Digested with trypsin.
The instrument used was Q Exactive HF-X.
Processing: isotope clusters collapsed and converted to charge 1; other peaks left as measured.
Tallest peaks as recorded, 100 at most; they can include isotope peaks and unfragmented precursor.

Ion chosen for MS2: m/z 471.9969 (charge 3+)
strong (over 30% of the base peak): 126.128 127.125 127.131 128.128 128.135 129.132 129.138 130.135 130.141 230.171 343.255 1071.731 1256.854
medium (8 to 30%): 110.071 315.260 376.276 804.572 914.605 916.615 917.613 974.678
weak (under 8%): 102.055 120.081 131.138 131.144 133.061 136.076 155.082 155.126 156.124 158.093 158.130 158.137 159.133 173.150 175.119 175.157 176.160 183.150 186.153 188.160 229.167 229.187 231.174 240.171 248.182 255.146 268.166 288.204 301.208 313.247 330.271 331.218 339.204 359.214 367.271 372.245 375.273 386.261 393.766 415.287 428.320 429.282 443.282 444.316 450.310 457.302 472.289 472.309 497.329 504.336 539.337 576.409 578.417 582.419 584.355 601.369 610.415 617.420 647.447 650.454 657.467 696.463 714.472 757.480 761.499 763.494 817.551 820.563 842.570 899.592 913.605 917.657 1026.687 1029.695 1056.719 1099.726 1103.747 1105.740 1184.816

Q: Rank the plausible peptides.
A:
* (tmt)-LPGIAK(tmt)K(tmt), firm

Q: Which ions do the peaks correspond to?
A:
y1: 376.276
y2²⁺: 367.271
y3: 804.572
y4: 917.657
y5: 974.678
y6: 1071.731
b1: 343.255
b3: 497.329
b4: 610.415
a1: 315.260
a4: 582.419
internal PGI: 268.166
internal PGIA: 339.204
internal PGIAK(tmt): 696.463
tag ion: 230.171
reporter ion: 126.128
reporter ion: 127.125
reporter ion: 127.131
reporter ion: 128.128
reporter ion: 128.135
reporter ion: 129.132
reporter ion: 129.138
reporter ion: 130.135
reporter ion: 130.141
reporter ion: 131.138
reporter ion: 131.144
tag ion 13C: 231.174

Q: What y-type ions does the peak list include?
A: y1, y2, y3, y4, y5 and y6.

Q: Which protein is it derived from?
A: Reticulon-3 (RTN3, O95197), residues 1023 to 1029.

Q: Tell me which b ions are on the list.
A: b1, b3 and b4.